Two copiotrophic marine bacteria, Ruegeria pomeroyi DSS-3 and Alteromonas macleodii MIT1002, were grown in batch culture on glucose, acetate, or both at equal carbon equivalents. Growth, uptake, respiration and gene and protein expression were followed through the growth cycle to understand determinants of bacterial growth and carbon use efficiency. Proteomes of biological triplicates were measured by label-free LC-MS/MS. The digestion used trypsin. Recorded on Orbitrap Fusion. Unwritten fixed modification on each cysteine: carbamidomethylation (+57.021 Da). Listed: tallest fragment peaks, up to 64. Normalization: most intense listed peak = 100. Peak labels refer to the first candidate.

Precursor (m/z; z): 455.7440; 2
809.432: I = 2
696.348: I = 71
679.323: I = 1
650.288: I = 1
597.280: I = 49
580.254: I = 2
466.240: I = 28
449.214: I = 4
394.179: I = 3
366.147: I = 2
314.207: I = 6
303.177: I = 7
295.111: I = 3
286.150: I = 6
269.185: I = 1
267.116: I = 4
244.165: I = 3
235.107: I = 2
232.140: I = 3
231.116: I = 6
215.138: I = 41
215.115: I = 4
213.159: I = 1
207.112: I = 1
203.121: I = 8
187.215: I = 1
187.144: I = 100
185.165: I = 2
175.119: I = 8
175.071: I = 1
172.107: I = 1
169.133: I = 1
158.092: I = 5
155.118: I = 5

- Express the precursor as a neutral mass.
  (m/z − 1.00728) × 2 = 909.473 Da.

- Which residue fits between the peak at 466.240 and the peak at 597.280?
  The residue mass of methionine (M) is 131.040, which matches the gap of 131.040.

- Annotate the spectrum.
  187.144  a2
696.348  y6
597.280  y5
215.138  b2
466.240  y4
203.121  int(VM-CO)
175.119  y1
303.177  y3
286.150  y3-NH3
231.116  int(VM)
314.207  b3
158.092  y1-NH3
215.115  y2-NH3
449.214  y4-NH3
267.116  int(MY-CO)
394.179  int(VMY)
295.111  int(MY)
232.140  y2
185.165  int(LV-CO)
580.254  y5-NH3
366.147  int(MYA)
809.432  y7
235.107  int(YA)
679.323  y6-NH3
207.112  int(YA-CO)
213.159  int(LV)

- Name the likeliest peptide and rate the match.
  TLVMYAGR
Reliability: 99%

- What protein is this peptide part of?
  Oligopeptide/dipeptide ABC transporter, ATP-binding protein (SPO3777, Q5LLY8, Ruegeria pomeroyi), residues 236 to 243.

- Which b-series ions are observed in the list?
  b2 and b3.

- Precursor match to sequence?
  m/z (calc) = 455.7444; error = -0.9 ppm.